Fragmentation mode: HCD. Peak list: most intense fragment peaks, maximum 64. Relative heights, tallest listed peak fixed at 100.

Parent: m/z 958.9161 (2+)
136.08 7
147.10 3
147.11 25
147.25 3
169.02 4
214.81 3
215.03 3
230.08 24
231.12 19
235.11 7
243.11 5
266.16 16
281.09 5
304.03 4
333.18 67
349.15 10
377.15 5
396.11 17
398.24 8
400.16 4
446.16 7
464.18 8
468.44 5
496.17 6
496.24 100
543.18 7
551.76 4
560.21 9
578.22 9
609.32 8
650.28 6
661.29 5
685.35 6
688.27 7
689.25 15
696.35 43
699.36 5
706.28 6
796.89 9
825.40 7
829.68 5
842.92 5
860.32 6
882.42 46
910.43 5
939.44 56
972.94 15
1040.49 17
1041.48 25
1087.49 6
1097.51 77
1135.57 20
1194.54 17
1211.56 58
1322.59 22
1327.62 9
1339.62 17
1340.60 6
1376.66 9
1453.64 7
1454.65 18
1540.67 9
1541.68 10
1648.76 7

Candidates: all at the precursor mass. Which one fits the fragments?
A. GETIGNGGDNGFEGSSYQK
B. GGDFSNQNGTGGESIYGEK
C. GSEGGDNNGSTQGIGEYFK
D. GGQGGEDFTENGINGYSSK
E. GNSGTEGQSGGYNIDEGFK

Answer: B

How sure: high
Marked peaks: 147.11 = y1 +K | 333.18 = y3 +GE | 496.24 = y4 +Y | 609.32 = y5 +I | 696.35 = y6 +S | 825.40 = y7 +E | 882.42 = y8 +G | 939.44 = y9 +G | 1040.49 = y10 +T | 1097.51 = y11 +G | 1211.56 = y12 +N | 1339.62 = y13 +Q | 1453.64 = y14 +N | 1540.67 = y15 +S | 230.08 = b3 +GGD | 377.15 = b4 +F | 464.18 = b5 +S | 578.22 = b6 +N | 706.28 = b7 +Q | 1194.54 = y12-NH3 | 1322.59 = y13-NH3 | 446.16 = b5-H2O | 560.21 = b6-H2O | 688.27 = b7-H2O | 689.25 = b7-NH3 | 860.32 = b9-NH3 | 349.15 = a4 | 235.11 = int FS | 243.11 = int NQ | 136.08 = imm(Y) | 1541.68 = y15 iso1